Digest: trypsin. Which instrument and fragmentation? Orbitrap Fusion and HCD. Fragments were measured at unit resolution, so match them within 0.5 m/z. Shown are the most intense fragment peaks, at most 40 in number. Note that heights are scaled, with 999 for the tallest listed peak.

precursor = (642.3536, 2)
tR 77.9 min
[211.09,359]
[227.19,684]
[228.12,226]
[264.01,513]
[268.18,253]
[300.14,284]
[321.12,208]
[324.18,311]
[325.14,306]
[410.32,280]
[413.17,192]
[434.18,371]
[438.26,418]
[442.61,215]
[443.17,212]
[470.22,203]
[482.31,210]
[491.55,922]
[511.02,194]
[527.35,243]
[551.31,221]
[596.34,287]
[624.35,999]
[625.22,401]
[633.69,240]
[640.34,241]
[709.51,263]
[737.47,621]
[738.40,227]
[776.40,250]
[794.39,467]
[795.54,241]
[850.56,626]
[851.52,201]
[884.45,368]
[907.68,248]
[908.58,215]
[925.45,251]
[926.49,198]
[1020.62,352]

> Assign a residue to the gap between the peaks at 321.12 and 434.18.
Observed 113.06, residue mass 113.08, matched to leucine or isoleucine (L/I).

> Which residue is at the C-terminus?
Asparagine (N).

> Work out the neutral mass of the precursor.
The neutral mass is 1282.693 Da, from (m/z − 1.00728) × 2.

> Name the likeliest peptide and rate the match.
ILPIGGLGEIGMN (0.99)

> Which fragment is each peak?
227.19: b2, 850.56: b9, 264.01: y2, 434.18: y4, 1020.62: b11, 324.18: b3, 551.31: b6, 321.12: y3, 851.52: b9 iso1